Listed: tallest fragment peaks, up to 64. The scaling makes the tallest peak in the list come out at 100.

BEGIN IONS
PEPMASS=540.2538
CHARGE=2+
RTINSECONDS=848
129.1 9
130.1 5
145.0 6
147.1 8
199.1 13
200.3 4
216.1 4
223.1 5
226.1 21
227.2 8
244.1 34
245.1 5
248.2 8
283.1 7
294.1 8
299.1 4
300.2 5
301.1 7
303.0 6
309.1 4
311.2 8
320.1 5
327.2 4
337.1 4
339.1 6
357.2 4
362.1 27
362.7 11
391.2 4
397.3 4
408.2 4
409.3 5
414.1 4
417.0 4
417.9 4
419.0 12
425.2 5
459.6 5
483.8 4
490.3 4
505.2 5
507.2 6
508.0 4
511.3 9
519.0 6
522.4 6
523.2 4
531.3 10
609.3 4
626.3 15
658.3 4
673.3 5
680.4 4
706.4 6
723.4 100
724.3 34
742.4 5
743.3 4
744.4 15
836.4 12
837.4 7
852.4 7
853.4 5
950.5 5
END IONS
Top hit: ENLPDNSYK
Reliability: 99%
PTMs: none
Formula: C46H70N12O18
Calculated monoisotopic mass: 1078.4931 Da
Bonds covered: 7 of 8
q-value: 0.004
Protein match: Sulfatase (Ccel_0371, B8I5T9)
Position in protein: 267-275
Taxon: Ruminiclostridium cellulolyticum
Residues whose order the peaks leave open: S7-Y8
Ions assigned:
- y1, 147.1
- y3, 397.3
- y4, 511.3
- y5, 626.3
- y6, 723.4
- y6^2+, 362.1
- y7, 836.4
- y7^2+, 419.0
- y8, 950.5
- b2, 244.1
- b3, 357.2
- y1-H2O, 129.1
- y5-NH3, 609.3
- y6-NH3, 706.4
- b2-H2O, 226.1
- b3-H2O, 339.1
- a2, 216.1
- a7, 742.4
- parent-H2O^2+, 531.3
- y6 13C, 724.3
- y7 13C, 837.4

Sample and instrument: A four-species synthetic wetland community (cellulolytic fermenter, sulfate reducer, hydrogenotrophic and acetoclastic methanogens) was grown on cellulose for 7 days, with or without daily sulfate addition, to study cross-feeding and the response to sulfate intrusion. Sample details: organism: Ruminiclostridium cellulolyticum + Desulfovibrio vulgaris + Methanospirillum hungatei + Methanosaeta concilii; strain: H10 + Hildenborough + JF-1 + GP6; material: cells (quad-culture cell pellet); medium: modified VM medium with 10 g/L cellulose. Proteolysis: trypsin. Fragment spectra were generated by HCD and measured on LTQ Orbitrap Elite. Fragments were measured at unit resolution, so match them within 0.5 m/z.